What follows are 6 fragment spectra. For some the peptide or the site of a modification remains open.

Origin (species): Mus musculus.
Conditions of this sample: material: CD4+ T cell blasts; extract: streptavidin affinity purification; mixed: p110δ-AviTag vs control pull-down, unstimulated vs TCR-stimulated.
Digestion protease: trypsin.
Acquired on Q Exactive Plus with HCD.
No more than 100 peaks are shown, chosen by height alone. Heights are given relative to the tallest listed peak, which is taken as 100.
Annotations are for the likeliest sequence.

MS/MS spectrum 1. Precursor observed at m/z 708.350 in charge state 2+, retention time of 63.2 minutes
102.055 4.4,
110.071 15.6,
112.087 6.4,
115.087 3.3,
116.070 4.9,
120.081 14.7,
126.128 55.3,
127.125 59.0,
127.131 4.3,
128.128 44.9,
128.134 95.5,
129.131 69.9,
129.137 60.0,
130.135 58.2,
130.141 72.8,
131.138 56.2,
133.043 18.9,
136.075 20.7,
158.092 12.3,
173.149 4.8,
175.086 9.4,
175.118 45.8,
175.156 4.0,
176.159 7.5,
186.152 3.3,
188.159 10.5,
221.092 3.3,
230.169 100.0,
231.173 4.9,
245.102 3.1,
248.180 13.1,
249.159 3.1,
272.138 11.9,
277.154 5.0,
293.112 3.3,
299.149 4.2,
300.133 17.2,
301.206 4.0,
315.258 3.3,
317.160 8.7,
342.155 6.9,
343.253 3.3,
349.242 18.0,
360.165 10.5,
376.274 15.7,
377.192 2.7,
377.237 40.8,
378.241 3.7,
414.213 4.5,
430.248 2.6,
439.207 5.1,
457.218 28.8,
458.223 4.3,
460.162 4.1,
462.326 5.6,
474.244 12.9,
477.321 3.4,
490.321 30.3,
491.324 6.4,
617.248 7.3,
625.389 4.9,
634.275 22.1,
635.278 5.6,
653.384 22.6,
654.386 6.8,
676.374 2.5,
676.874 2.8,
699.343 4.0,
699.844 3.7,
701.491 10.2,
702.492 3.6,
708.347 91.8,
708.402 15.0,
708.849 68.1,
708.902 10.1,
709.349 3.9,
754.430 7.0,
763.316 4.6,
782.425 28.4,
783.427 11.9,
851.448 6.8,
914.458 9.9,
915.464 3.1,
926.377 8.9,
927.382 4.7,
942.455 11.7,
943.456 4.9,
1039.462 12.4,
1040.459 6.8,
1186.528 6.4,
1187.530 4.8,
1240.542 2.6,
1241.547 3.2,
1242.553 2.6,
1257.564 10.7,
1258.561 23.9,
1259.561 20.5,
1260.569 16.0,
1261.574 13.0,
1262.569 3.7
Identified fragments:
- y1, 175.118
- y2, 377.192
- y3, 474.244
- y4, 634.275
- y5, 763.316
- y6, 926.377
- y7, 1039.462
- b1, 377.237
- b2, 490.321
- b3, 653.384
- b4, 782.425
- b5, 942.455
- y1-NH3, 158.092
- y2-NH3, 360.165
- y3-NH3, 457.218
- y4-NH3, 617.248
- a1, 349.242
- a2, 462.326
- a3, 625.389
- a4, 754.430
- a5, 914.458
- precursor-H2O++, 699.343
- precursor++, 708.347
- internal LY-CO, 249.159
- internal PW(+15.99)-CO, 272.138
- internal LY, 277.154
- internal YE, 293.112
- internal PW(+15.99), 300.133
- internal C(+57.02)PW(+15.99), 460.162
- E immonium, 102.055
- R-NH3 immonium, 112.087
- F immonium, 120.081
- C(cam) immonium, 133.043
- Y immonium, 136.075
- cleaved tag, 230.169
- tag reporter, 126.128
- tag reporter, 127.125
- tag reporter, 127.131
- tag reporter, 128.128
- tag reporter, 128.134
- tag reporter, 129.131
- tag reporter, 129.137
- tag reporter, 130.135
- tag reporter, 130.141
- tag reporter, 131.138
- cleaved tag isotope, 231.173
- b1 isotope, 378.241
- y3-NH3 isotope, 458.223
- b2 isotope, 491.324
- y4 isotope, 635.278
- b3 isotope, 654.386
- precursor-H2O++ isotope, 699.844
- precursor++ isotope, 708.849
- precursor++ 2nd isotope, 709.349
- b4 isotope, 783.427
- a5 isotope, 915.464
- y6 isotope, 927.382
- b5 isotope, 943.456
- y7 isotope, 1040.459
Top candidate: (+229.16)-FLYEC(+57.02)PW(+15.99)R
Match confidence: favoured, 75%
Measured neutral mass: 1414.685 Da

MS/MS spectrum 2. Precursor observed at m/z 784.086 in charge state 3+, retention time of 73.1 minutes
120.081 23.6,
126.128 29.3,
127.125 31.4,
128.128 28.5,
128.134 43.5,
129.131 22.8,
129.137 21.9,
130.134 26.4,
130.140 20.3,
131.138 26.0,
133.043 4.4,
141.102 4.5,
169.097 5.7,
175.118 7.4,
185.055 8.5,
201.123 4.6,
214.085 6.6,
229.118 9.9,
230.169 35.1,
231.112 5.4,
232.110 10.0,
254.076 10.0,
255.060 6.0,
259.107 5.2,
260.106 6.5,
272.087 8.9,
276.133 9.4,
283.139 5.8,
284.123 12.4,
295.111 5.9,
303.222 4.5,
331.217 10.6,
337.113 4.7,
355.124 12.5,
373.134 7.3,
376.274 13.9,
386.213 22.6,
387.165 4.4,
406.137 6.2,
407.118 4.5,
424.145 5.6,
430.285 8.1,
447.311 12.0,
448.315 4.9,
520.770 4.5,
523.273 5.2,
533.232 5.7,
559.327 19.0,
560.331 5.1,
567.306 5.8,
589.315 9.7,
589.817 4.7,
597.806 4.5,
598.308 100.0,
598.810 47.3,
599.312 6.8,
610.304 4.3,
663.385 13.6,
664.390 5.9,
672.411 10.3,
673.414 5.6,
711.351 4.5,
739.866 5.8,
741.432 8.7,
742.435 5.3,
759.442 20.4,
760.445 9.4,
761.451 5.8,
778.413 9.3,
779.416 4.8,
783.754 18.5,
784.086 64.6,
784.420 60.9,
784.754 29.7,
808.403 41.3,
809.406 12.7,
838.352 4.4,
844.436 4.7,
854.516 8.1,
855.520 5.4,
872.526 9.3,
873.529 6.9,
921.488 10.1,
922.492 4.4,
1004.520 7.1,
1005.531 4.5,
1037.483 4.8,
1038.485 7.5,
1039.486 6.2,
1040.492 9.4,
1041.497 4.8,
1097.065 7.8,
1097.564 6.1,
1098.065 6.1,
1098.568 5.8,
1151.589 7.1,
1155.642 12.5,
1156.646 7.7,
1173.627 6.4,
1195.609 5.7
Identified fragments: -
Top candidate: no confident match
Measured neutral mass: 2349.236 Da

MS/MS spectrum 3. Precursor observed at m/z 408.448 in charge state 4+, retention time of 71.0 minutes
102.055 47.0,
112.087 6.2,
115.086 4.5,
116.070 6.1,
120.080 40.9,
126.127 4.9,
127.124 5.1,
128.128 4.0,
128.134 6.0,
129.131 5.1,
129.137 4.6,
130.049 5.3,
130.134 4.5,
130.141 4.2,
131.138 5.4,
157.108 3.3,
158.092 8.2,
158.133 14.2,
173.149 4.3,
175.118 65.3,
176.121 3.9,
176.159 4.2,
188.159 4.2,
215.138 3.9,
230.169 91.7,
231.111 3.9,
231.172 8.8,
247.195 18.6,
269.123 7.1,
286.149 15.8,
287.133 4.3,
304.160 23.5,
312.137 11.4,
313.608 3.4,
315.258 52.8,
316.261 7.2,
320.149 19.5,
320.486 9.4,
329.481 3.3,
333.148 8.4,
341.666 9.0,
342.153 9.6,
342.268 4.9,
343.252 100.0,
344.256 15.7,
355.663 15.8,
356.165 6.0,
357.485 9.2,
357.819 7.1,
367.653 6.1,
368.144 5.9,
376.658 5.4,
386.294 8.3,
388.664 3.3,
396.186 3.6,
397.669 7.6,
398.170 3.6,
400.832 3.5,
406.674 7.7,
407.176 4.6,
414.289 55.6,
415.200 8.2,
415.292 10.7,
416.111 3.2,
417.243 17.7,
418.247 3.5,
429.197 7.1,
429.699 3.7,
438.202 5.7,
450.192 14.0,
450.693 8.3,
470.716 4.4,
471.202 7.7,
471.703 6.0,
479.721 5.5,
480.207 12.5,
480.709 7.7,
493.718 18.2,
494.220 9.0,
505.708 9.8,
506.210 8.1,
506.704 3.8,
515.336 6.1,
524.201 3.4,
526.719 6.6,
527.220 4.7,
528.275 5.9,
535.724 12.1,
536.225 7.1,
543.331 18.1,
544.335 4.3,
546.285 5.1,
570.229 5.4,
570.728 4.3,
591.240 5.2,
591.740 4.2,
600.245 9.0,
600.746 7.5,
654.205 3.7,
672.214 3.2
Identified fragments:
- y1, 175.118
- y2, 304.160
- y3, 417.243
- y5++, 342.153
- y6++, 406.674
- y7++, 480.207
- b1, 343.252
- b2, 414.289
- b3, 543.331
- y1-H2O, 157.108
- y1-NH3, 158.092
- y2-H2O, 286.149
- y2-NH3, 287.133
- y5-H2O++, 333.148
- y6-H2O++, 397.669
- y7-H2O++, 471.202
- y8-H2O++, 535.724
- y9-H2O++, 600.245
- a1, 315.258
- a2, 386.294
- a3, 515.336
- E immonium, 102.055
- R-NH3 immonium, 112.087
- F immonium, 120.080
- cleaved tag, 230.169
- tag reporter, 126.127
- tag reporter, 127.124
- tag reporter, 128.128
- tag reporter, 128.134
- tag reporter, 129.131
- tag reporter, 129.137
- tag reporter, 130.134
- tag reporter, 130.141
- tag reporter, 131.138
- y1 isotope, 176.121
- cleaved tag isotope, 231.172
- a1 isotope, 316.261
- b1 isotope, 344.256
- y6-H2O++ isotope, 398.170
- y6++ isotope, 407.176
- b2 isotope, 415.292
- y3 isotope, 418.247
- y7-H2O++ isotope, 471.703
- y7++ isotope, 480.709
- y8-H2O++ isotope, 536.225
- b3 isotope, 544.335
- y9-H2O++ isotope, 600.746
Top candidate: (+229.16)-IAEEFEVELER + a calcium ion in place of two protons (+37.947 Da) (site open)
Match confidence: probable, 90%
Measured neutral mass: 1629.763 Da

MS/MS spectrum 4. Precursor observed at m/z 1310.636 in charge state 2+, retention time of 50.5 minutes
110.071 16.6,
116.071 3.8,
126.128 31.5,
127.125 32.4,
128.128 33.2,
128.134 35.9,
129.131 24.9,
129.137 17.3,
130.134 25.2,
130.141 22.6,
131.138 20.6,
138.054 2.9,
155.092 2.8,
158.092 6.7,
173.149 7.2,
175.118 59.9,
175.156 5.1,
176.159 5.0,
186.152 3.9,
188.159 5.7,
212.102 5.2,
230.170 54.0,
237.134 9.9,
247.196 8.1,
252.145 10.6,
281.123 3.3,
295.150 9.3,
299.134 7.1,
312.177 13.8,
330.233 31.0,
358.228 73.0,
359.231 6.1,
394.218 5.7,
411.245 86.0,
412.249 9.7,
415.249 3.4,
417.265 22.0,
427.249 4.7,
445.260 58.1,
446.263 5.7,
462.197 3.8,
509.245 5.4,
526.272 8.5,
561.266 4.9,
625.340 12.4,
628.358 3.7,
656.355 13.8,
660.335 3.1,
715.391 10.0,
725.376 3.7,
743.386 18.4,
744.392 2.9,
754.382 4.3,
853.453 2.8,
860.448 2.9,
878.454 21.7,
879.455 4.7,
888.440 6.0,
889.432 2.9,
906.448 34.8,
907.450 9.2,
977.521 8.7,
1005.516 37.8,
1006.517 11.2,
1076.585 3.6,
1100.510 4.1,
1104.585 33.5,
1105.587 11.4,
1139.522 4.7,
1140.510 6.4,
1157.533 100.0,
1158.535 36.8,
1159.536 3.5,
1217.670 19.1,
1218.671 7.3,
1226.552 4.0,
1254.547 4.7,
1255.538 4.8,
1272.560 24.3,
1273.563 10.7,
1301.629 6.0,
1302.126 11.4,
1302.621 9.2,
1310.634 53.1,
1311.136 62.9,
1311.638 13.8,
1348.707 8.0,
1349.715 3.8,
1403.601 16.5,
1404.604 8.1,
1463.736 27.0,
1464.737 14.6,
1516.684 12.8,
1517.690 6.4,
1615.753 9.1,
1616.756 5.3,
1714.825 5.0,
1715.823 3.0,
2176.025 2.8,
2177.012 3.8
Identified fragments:
- y1, 175.118
- y2, 312.177
- y3, 411.245
- y4, 526.272
- y5, 625.340
- y6, 754.382
- y7, 853.453
- y9, 1100.510
- y10, 1157.533
- y11, 1272.560
- y12, 1403.601
- y13, 1516.684
- y14, 1615.753
- y15, 1714.825
- y19, 2176.025
- b1, 358.228
- b2, 445.260
- b4, 656.355
- b5, 743.386
- b6, 906.448
- b7, 1005.516
- b8, 1104.585
- b9, 1217.670
- b10, 1348.707
- b11, 1463.736
- y1-NH3, 158.092
- y2-NH3, 295.150
- y3-NH3, 394.218
- y4-NH3, 509.245
- y10-H2O, 1139.522
- y10-NH3, 1140.510
- y11-H2O, 1254.547
- y11-NH3, 1255.538
- b2-H2O, 427.249
- b5-H2O, 725.376
- b6-H2O, 888.440
- a1, 330.233
- a2, 417.265
- a4, 628.358
- a5, 715.391
- a6, 878.454
- a7, 977.521
- a8, 1076.585
- precursor-H2O++, 1301.629
- precursor-NH3++, 1302.126
- precursor++, 1310.634
- internal PN, 212.102
- internal VH, 237.134
- internal SPN-H2O, 281.123
- internal SPN, 299.134
- internal PNSY, 462.197
- internal PNSYV, 561.266
- internal PNSYVV, 660.335
- H immonium, 110.071
- cleaved tag, 230.170
- tag reporter, 126.128
- tag reporter, 127.125
- tag reporter, 128.128
- tag reporter, 128.134
- tag reporter, 129.131
- tag reporter, 129.137
- tag reporter, 130.134
- tag reporter, 130.141
- tag reporter, 131.138
- b1 isotope, 359.231
- y3 isotope, 412.249
- b2 isotope, 446.263
- b5 isotope, 744.392
- a6 isotope, 879.455
- b6 isotope, 907.450
- b7 isotope, 1006.517
- b8 isotope, 1105.587
- y10 isotope, 1158.535
- y10 2nd isotope, 1159.536
- b9 isotope, 1218.671
- y11 isotope, 1273.563
- precursor-NH3++ isotope, 1302.621
- precursor++ isotope, 1311.136
- precursor++ 2nd isotope, 1311.638
- b10 isotope, 1349.715
- y12 isotope, 1404.604
- b11 isotope, 1464.737
- y13 isotope, 1517.690
- y14 isotope, 1616.756
- y15 isotope, 1715.823
- y19 isotope, 2177.012
Top candidate: (+229.16)-QSPNSYVVIMN(+0.98)GSC(+57.02)VEVDVHR
Match confidence: secure, 99%
Modified residues: a TMT 6/10/11-plex tag on the N-terminus, deamidation on N11 and carbamidomethylation on C14; Protein: Acetyl-CoA carboxylase 1 (Acaca, Q5SWU9); Measured neutral mass: 2619.257 Da; Stretches of unproven order: P3-N4, S13-C14

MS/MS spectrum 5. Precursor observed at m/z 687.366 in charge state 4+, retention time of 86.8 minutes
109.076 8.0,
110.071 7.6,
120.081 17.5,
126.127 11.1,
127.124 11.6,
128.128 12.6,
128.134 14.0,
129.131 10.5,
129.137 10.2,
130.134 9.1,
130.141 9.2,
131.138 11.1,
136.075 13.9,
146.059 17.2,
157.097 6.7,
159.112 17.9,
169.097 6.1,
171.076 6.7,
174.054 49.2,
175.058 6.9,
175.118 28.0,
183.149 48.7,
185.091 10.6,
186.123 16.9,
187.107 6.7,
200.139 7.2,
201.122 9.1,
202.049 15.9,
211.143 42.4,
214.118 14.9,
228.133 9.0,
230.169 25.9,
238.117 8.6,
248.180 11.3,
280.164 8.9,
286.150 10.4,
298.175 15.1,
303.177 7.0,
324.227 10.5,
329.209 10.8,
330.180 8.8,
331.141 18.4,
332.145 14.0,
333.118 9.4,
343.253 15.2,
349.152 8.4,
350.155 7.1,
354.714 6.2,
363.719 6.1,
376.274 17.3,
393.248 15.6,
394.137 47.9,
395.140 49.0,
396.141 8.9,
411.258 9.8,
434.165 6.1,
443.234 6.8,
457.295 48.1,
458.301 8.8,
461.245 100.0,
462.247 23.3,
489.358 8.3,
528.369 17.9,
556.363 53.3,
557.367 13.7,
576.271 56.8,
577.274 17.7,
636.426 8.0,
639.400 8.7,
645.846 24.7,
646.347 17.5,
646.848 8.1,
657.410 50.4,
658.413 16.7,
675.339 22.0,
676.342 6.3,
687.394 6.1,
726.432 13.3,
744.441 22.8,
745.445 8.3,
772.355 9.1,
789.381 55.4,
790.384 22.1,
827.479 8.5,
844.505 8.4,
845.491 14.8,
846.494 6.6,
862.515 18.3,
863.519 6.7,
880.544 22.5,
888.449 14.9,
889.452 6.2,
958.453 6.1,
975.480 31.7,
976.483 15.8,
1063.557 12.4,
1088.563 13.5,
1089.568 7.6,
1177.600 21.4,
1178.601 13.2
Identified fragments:
- y1, 175.118
- y2, 303.177
- y4, 461.245
- y5, 576.271
- y6, 675.339
- y7, 789.381
- y8, 888.449
- y9, 975.480
- y10, 1088.563
- b1, 343.253
- b2, 457.295
- b3, 556.363
- b4, 657.410
- b5, 744.441
- b6, 845.491
- b7, 1063.557
- b8, 1177.600
- y2-NH3, 286.150
- y4-H2O, 443.234
- y7-NH3, 772.355
- y9-NH3, 958.453
- b4-H2O, 639.400
- b5-H2O, 726.432
- b6-H2O, 827.479
- a3, 528.369
- internal SP-CO, 157.097
- internal SV-CO, 159.112
- internal SV-H2O, 169.097
- internal PL-CO, 183.149
- internal SP, 185.091
- internal NV-CO, 186.123
- internal SV, 187.107
- internal NL-CO, 200.139
- internal VT, 201.122
- internal PL, 211.143
- internal NV, 214.118
- internal NL, 228.133
- internal SPL-H2O, 280.164
- internal SPL, 298.175
- internal PLL, 324.227
- internal W(+31.99)N, 333.118
- internal SPLL, 411.258
- internal TW(+31.99)N, 434.165
- cleaved tag, 230.169
- tag reporter, 126.127
- tag reporter, 127.124
- tag reporter, 128.128
- tag reporter, 128.134
- tag reporter, 129.131
- tag reporter, 129.137
- tag reporter, 130.134
- tag reporter, 130.141
- tag reporter, 131.138
- b2 isotope, 458.301
- y4 isotope, 462.247
- b3 isotope, 557.367
- y5 isotope, 577.274
- b4 isotope, 658.413
- y6 isotope, 676.342
- b5 isotope, 745.445
- y7 isotope, 790.384
- b6 isotope, 846.494
- y8 isotope, 889.452
- y9 isotope, 976.483
- y10 isotope, 1089.568
- b8 isotope, 1178.601
Top candidate: (+229.16)-LNVTSTW(+31.99)NLASPLLSVNVDGTQR
Match confidence: probable, 90%
Modified residues: a TMT 6/10/11-plex tag on the N-terminus and dioxidation on W7; Protein: Propionyl-CoA carboxylase alpha chain, mitochondrial (Pcca, Q91ZA3); Measured neutral mass: 2745.435 Da; Stretches of unproven order: L9-L13, G20-T21

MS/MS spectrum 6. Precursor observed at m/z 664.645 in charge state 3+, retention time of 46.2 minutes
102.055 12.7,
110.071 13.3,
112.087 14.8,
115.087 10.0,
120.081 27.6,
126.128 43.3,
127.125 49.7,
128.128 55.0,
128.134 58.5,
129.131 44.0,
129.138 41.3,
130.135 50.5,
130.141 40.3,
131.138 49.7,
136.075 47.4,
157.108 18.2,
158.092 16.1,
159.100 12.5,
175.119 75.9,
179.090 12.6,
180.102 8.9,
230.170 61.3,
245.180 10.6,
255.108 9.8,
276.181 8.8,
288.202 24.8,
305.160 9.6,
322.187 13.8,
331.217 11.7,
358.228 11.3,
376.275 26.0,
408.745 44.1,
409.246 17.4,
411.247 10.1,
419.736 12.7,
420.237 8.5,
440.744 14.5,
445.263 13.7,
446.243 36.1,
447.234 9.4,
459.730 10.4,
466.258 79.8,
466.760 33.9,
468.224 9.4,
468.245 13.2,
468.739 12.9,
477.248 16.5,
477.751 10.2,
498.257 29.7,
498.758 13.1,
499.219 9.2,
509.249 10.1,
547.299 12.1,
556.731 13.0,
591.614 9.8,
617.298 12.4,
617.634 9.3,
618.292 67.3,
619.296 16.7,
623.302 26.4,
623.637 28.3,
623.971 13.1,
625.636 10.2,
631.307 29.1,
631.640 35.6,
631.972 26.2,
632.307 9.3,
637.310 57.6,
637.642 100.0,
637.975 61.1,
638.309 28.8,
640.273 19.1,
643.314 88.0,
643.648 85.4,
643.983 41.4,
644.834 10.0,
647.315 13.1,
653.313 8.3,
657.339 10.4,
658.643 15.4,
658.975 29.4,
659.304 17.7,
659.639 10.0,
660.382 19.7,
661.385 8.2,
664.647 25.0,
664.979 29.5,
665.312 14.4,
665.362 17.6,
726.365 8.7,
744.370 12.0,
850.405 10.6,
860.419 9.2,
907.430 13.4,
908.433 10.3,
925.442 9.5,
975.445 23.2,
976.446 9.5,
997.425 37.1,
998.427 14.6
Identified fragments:
- y1, 175.119
- y2, 322.187
- y7++, 440.744
- y8++, 498.257
- b1, 331.217
- b2, 446.243
- b4, 618.292
- b6, 860.419
- b7, 997.425
- y1-H2O, 157.108
- y1-NH3, 158.092
- y2-NH3, 305.160
- y5-CH4SO, 547.299
- y6-CH4SO, 660.382
- y7-CH4SO++, 408.745
- y8-CH4SO++, 466.258
- precursor-CH4SO+++, 643.314
- precursor-H2O+++, 658.643
- precursor-NH3+++, 658.975
- precursor+++, 664.647
- E immonium, 102.055
- R-NH3 immonium, 112.087
- F immonium, 120.081
- cleaved tag, 230.170
- tag reporter, 126.128
- tag reporter, 127.125
- tag reporter, 128.128
- tag reporter, 128.134
- tag reporter, 129.131
- tag reporter, 129.138
- tag reporter, 130.135
- tag reporter, 130.141
- tag reporter, 131.138
- y7-CH4SO++ isotope, 409.246
- y8-CH4SO++ isotope, 466.760
- y8++ isotope, 498.758
- b4 isotope, 619.296
- precursor-CH4SO+++ isotope, 643.648
- precursor-CH4SO+++ 2nd isotope, 643.983
- precursor-NH3+++ isotope, 659.304
- precursor-NH3+++ 2nd isotope, 659.639
- y6-CH4SO isotope, 661.385
- precursor+++ isotope, 664.979
- precursor+++ 2nd isotope, 665.312
- b7 isotope, 998.427
Top candidate: (+229.16)-TDGDIEDDRLAAM(+15.99)FR with a sodium ion in place of a proton (+21.982 Da) (unlocalised)
Match confidence: probable, 90%
Protein: Acetyl-CoA carboxylase 1 (Acaca, Q5SWU9); Measured neutral mass: 1990.913 Da